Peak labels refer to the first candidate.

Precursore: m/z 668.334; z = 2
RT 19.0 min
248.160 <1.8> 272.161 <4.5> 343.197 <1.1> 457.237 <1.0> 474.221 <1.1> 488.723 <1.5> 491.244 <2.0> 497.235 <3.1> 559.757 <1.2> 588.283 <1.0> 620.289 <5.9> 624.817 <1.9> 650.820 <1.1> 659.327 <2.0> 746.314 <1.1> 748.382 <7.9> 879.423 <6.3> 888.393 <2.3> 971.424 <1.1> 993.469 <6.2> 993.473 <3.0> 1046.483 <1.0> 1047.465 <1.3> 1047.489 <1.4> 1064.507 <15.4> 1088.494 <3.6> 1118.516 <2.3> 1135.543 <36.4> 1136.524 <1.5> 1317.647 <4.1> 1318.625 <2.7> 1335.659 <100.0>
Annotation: y2 = 248.160 | b3 = 272.161 | b4 = 343.197 | b5 = 457.237 | y4-NH3 = 474.221 | y8-NH3 2+ = 488.723 | y4 = 491.244 | y8 2+ = 497.235 | y10-NH3 2+ = 559.757 | b6 = 588.283 | y5 = 620.289 | y11 2+ = 624.817 | prec-H2O 2+ = 659.327 | y6 = 748.382 | y7 = 879.423 | y8 = 993.469 | y9-H2O = 1046.483 | y9-NH3 = 1047.489 | y9 = 1064.507 | b10 = 1088.494 | y10-NH3 = 1118.516 | y10 = 1135.543 | prec = 1335.659
Plausible peptides: {"SIAANMKENETK": 0.99}
Mods: none
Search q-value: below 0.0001
Taxon: Chryseobacterium nematophagum
Order not shown by the fragments: N9-E10, T11-K12

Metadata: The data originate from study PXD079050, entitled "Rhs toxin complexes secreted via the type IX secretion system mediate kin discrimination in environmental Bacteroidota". Sample source (organism): Chryseobacterium nematophagum. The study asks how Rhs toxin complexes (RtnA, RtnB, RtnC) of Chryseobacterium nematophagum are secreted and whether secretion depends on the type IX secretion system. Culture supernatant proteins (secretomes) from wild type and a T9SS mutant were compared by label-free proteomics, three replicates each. Conditions of this sample: material: culture supernatant (secreted proteins); genotype: wild type; time: overnight culture; extract: TCA precipitation. The peptides result from digestion with trypsin. Acquisition was done on timsTOF HT.